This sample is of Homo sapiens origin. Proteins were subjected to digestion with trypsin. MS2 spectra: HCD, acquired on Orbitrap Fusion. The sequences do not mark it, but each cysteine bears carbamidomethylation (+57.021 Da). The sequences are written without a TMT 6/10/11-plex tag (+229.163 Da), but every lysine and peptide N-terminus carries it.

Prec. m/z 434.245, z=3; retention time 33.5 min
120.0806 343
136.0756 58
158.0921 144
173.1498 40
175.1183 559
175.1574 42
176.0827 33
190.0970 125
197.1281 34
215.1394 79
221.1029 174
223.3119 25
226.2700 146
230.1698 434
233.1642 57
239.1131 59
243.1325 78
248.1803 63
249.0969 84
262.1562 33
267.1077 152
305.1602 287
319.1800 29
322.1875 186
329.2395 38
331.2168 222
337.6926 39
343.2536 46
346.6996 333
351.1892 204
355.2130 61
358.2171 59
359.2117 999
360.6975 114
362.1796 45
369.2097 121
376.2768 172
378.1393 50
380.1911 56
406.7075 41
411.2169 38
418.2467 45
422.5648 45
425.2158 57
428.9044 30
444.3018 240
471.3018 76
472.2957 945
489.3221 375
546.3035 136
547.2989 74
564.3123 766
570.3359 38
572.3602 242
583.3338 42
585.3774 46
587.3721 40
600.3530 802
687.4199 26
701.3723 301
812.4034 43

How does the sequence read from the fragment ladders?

With m/z 434.245 and charge 3+, the precursor has a neutral mass of 1299.713 Da.

Take water plus a proton (19.018) as the start and read the y series from the C-terminus:
y1 175.1183: +156.1005 = R
y2 322.1875: +147.0692 = F
y4 564.3123: +242.1248 = maybe E + L/I; order not shown
y5 701.3723: +137.0600 = H
The whole peptide (MH+) lies 599.35 above the last y ion, matching residues left unassigned

b-ion ladder, read starting at the N-terminus, from a single proton (1.007):
b1 359.2117: +358.2044 = E with the terminal +229.16
b2 472.2957: +113.0840 = L/I
b3 600.3530: +128.0573 = Q

Partial sequence: ELQH[242.1248]FR. Leu and Ile weigh the same, so both are written L.

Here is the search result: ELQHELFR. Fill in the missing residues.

EL weighs 242.127, for the gap of 242.1248.
Calculated mass 1299.714 Da; observed 1299.713 Da.

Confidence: 0.99
Peak identities: {"b1": 359.2117, "b2": 472.2957, "b3": 600.3530, "y4": 564.3123, "y1": 175.1183, "whole tag": 230.1698, "imm. F": 120.0806, "y5": 701.3723, "y2-NH3": 305.1602, "a3": 572.3602, "a2": 444.3018, "a1": 331.2168, "y5^2": 351.1892, "y2": 322.1875, "HE internal": 267.1077, "y1-NH3": 158.0921, "y4-H2O": 546.3035, "b4^2": 369.2097, "b4-NH3^2": 360.6975, "HE-H2O internal": 249.0969, "EL-CO internal": 215.1394, "EL internal": 243.1325, "HE-CO internal": 239.1131, "b5-NH3^2": 425.2158, "HEL internal": 380.1911, "y3-NH3": 418.2467, "HEL-H2O internal": 362.1796, "y6-NH3": 812.4034, "y6-NH3^2": 406.7075}